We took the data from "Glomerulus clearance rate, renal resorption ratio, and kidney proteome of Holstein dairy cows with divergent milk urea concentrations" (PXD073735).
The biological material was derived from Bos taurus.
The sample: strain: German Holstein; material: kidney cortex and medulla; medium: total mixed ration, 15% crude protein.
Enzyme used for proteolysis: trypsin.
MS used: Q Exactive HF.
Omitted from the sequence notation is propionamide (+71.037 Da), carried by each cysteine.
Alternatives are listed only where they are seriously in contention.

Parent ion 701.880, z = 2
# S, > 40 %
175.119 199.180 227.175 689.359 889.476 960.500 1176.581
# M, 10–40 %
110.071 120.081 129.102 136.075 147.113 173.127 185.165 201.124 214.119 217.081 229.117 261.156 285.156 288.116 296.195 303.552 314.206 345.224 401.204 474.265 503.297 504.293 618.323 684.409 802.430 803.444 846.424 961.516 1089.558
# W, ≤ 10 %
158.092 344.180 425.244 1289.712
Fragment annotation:
y1-NH3 158.092
internal-LS-CO 173.127
y1 175.119
a2 199.180
internal-LS 201.124
internal-SE 217.081
b2 227.175
internal-DL 229.117
b3-H2O 296.195
b3 314.206
internal-LSEA 401.204
b4-H2O 425.244
y4 503.297
y5 618.323
y6 689.359
y7 802.430
y8 889.476
y9 960.500
y10 1089.558
y11 1176.581
Leading candidate: ILSEASLADLNTR
Estimated confidence: 99%
PTMs: none; Molecular formula: C59H103N17O22; Theoretical neutral mass: 1401.7464 Da; Cleavages seen: 9 of 12; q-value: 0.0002; From protein: Mitochondrial amidoxime reducing component 2 (MTARC2, Q1LZH1); Position in protein: 214-226; Species: Bos taurus; Termini: one end was not made by the enzyme; Order not fixed by the main ion series: L10-T12